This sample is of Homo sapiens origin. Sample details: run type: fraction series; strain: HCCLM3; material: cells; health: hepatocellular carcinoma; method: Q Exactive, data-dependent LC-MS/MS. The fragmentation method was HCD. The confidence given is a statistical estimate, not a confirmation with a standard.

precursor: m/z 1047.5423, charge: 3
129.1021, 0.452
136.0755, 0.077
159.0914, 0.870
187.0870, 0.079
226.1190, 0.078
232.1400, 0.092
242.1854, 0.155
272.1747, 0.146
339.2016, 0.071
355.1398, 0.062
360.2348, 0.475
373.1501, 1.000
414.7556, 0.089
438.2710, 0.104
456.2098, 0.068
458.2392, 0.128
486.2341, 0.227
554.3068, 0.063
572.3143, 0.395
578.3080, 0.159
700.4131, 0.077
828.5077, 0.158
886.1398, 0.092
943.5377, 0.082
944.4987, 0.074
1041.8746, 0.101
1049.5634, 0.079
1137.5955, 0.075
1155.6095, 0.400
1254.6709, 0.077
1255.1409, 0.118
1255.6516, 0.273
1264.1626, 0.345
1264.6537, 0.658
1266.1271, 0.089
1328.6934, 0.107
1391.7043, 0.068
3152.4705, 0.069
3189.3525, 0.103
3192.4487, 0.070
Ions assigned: 129.1021 is y1-H2O, 136.0755 is imm. Y, 159.0914 is imm. W, 226.1190 is internal PGA, 242.1854 is internal IK, 339.2016 is internal PGAI, 355.1398 is b3-H2O, 360.2348 is y3, 373.1501 is b3, 414.7556 is y7++, 438.2710 is internal PGAIV, 456.2098 is internal PDDK, 458.2392 is y4-NH3, 486.2341 is b4, 572.3143 is y5, 578.3080 is y10++, 700.4131 is y6, 828.5077 is y7, 943.5377 is y8, 1041.8746 is p-NH3+++, 1137.5955 is y10-H2O, 1155.6095 is y10, 1254.6709 is y11, 1255.1409 is y23-H2O++, 1255.6516 is y23-H2O++ isotope
Hits:
1. GEWIKPGAIVIDC(+57.02)GINYVPDDKKPN(+0.98)GRK: 0.90
Theoretical neutral mass: 3139.6125 Da | Bonds covered: 9 of 27 | Protein match: C-1-tetrahydrofolate synthase, cytoplasmic (MTHFD1, P11586) | Location: 224-251 | Neutral mass: 3139.605 Da | Residues the ladder does not order: G1-W3, K5-Y17, P19-D20, P24-N25, G26-K28